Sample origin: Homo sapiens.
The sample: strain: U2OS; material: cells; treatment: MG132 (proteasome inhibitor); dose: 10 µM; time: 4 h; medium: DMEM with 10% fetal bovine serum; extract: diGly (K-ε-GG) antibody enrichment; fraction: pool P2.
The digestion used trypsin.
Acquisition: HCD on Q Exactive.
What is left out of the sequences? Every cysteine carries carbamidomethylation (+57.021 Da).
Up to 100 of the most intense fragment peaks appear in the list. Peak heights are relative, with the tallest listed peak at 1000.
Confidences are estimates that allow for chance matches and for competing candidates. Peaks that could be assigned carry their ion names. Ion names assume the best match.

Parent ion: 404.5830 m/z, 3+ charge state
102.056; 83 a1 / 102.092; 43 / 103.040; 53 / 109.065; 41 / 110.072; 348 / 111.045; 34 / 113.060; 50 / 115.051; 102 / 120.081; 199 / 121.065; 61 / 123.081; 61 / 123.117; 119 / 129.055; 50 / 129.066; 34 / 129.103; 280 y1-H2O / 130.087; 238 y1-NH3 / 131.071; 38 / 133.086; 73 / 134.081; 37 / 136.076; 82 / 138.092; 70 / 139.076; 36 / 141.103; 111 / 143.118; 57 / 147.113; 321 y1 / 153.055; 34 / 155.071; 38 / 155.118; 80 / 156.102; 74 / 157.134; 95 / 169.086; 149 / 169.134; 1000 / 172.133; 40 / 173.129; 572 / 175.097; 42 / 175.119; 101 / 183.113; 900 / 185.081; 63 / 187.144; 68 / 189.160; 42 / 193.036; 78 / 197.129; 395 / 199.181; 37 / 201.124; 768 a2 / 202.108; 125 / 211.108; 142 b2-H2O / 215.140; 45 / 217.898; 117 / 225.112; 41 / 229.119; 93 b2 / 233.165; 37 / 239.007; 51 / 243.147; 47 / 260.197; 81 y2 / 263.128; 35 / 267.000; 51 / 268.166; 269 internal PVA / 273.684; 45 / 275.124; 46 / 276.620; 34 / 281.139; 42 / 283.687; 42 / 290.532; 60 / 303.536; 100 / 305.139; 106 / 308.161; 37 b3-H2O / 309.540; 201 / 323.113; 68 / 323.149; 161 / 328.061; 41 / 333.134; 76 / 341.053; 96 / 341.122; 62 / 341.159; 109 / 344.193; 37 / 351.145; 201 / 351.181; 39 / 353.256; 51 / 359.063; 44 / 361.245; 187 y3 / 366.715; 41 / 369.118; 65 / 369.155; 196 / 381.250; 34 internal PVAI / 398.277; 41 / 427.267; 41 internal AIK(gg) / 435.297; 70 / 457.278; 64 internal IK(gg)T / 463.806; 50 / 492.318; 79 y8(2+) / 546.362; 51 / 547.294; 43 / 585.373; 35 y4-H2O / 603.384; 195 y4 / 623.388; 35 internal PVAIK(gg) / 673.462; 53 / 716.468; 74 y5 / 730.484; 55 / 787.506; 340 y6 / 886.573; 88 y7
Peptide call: EVPVAIK(gg)TLK
Match probability: 99%
PTMs: a diglycine remnant of ubiquitin on K7
Chemical formula: C55H98N14O16
Precursor error: -1.1 ppm
Explained intensity: 29%
Cleavages seen: 8 of 9
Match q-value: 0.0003
From protein: Ephrin type-A receptor 2 (EPHA2, P29317)
Organism: Homo sapiens
Observed mass: 1210.727 Da
Order taken from the database: E1-V2